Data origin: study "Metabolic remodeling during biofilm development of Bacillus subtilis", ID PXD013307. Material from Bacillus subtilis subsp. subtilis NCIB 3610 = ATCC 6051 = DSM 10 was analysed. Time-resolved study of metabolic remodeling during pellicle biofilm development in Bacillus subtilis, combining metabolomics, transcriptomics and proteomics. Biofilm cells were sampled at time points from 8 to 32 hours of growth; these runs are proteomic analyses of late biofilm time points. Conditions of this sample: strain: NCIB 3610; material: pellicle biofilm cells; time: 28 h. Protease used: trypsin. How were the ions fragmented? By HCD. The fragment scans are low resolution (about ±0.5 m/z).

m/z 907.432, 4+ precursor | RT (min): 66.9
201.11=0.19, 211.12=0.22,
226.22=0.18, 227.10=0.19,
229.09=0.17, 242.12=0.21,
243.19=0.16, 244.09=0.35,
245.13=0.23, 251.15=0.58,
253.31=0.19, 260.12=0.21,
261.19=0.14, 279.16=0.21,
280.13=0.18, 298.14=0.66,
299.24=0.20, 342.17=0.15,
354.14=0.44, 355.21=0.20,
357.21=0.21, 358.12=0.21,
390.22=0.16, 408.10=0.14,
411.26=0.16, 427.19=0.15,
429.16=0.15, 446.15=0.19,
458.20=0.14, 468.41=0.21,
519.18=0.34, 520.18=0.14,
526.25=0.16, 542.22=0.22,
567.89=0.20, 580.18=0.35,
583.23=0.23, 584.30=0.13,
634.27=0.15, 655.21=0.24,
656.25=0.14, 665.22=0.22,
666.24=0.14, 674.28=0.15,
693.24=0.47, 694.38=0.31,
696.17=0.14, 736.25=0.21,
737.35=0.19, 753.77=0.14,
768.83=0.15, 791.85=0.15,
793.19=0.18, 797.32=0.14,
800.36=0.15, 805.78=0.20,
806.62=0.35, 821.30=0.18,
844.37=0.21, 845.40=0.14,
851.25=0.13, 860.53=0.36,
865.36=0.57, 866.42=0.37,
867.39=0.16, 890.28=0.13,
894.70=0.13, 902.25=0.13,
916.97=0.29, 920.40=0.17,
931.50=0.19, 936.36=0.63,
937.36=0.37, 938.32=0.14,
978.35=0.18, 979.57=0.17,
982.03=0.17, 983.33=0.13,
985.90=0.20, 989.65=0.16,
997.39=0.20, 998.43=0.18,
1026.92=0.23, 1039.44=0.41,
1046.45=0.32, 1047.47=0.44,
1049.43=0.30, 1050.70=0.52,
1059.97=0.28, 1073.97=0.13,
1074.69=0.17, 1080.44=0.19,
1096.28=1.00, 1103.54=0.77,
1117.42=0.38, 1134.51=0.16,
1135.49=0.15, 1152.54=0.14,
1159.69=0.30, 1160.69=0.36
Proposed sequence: PQQPEIQDIYPLSFMQEGMLFHSLYDEQSR [99%]
Calculated mass: 3625.6858 Da; Backbone bonds with an ion: 15 of 29; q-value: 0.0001; Species: Bacillus subtilis; Measured neutral mass: 3625.699 Da; Residues the ladder does not order: P1-Q3, P4-E5, Y10-P11, L12-F14, Q16-F21, S23-L24, Q28-R30
Fragment matches:
390.22,y3
519.18,y4
634.27,y5
797.32,y6
997.39,y8
1134.51,y9
567.89,y9 2+
920.40,y15 2+
985.90,y16 2+
1159.69,y19 2+
354.14,b3
580.18,b5
693.24,b6
821.30,b7
936.36,b8
1049.43,b9
1117.42,b19 2+ or y9-NH3
520.18,y4 isotope
937.36,b8 isotope